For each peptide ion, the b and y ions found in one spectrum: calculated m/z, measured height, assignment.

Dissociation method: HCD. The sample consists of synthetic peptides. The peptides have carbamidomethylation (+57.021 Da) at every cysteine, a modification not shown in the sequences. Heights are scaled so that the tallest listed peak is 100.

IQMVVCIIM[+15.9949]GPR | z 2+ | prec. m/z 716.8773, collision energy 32
175.119 4 y1
242.150 100 b2
272.172 2 y2
329.193 12 y3
373.190 40 b3
431.717 2 y7++
472.259 12 b4
476.229 9 y4
481.252 2 y8++
571.327 2 b5
589.313 13 y5
702.397 11 y6
844.442 2 b7
862.427 45 y7
961.496 51 y8
1060.564 24 y9
1191.605 42 y10
1319.663 1 y11

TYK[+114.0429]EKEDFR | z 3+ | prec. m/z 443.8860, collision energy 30
175.119 7 y1
219.111 4 y3++
265.118 7 b2
322.187 100 y2
347.680 4 y5++
412.201 4 y6++
437.214 12 y3
507.256 3 b3
533.270 69 y7++
566.257 18 y4
614.801 36 y8++
694.352 15 y5
823.394 18 y6

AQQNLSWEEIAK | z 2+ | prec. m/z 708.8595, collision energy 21
147.113 11 y1
200.103 71 b2
218.150 25 y2
328.162 26 b3
331.234 9 y3
442.204 16 b4
460.277 13 y4
555.289 47 b5
589.319 17 y5
609.312 59 y10++
642.321 9 b6
673.341 12 y11++
775.398 30 y6
828.400 3 b7
862.430 100 y7
957.442 3 b8
975.515 26 y8
1086.485 5 b9
1089.557 47 y9
1199.569 10 b10
1217.616 67 y10
1270.606 4 b11

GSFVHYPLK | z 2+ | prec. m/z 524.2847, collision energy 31
145.061 8 b2
147.113 56 y1
260.197 14 y2
292.129 20 b3
329.190 23 y5++
357.250 100 y3
378.724 15 y6++
391.198 5 b4
394.690 4 b7++
452.258 27 y7++
495.774 15 y8++
520.313 65 y4
528.257 29 b5
657.372 71 y5
691.320 52 b6
756.440 42 y6
788.373 11 b7
901.457 17 b8
903.509 20 y7

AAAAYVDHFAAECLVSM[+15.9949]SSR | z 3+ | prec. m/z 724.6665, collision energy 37
143.081 100 b2
175.119 28 y1
214.119 84 b3
262.151 8 y2
285.156 17 b4
292.129 5 y5++
349.183 26 y3
448.219 7 b5
496.218 13 y4
509.243 5 b10++
583.250 91 y5
682.319 63 y6
755.842 3 y13++
795.403 22 y7
799.373 13 b8
912.408 6 b17++
944.422 5 y16++
946.442 31 b9
955.434 17 y8
1017.479 31 b10
1084.476 6 y9
1088.516 22 b11
1155.513 13 y10
1217.559 20 b12
1226.550 16 y11
1373.619 8 y12
1377.589 9 b13

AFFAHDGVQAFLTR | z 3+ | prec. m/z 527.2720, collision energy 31
175.119 11 y1
219.113 29 b2
268.663 8 y4++
276.167 23 y2
366.181 5 b3
368.211 1 y6++
389.251 43 y3
487.230 7 b9++
522.749 3 b10++
536.319 73 y4
572.299 51 y10++
574.277 8 b5
607.356 100 y5
607.817 17 y11++
681.352 61 y12++
689.304 1 b6
735.415 30 y6
746.326 24 b7
754.886 11 y13++
834.483 2 y7
845.394 36 b8
891.505 12 y8
973.453 14 b9
1006.532 32 y9
1044.490 10 b10

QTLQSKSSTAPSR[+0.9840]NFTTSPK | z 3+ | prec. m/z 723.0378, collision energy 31
147.113 5 y1
230.114 19 b2
244.166 36 y2
331.198 18 y3
343.198 12 b3
397.706 1 y7++
432.245 12 y4
471.256 6 b4
476.248 7 y8++
481.251 4 b9++
516.770 3 b10++
533.293 19 y5
558.288 5 b5
568.291 100 y10++
603.809 9 y11++
680.361 21 y6
794.404 56 y7
805.413 4 y15++
848.929 4 y16++
860.447 2 b8
912.958 4 y17++
951.489 10 y8
961.495 9 b9
962.474 4 b18++
969.500 9 y18++
1020.024 1 y19++
1032.532 12 b10
1038.521 17 y9
1135.574 53 y10
1206.611 4 y11
1216.617 1 b12
1307.659 1 y12
1481.723 1 y14

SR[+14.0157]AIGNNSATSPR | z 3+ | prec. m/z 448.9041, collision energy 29
175.119 7 y1
230.629 2 y4++
272.172 13 y2
329.193 4 b3
359.204 20 y3
364.196 6 b7++
407.712 10 b8++
442.277 12 b4
443.230 2 b9++
460.251 100 y4
499.299 10 b5
531.289 39 y5
613.342 27 b6
618.321 15 y6
727.385 15 b7
814.417 4 b8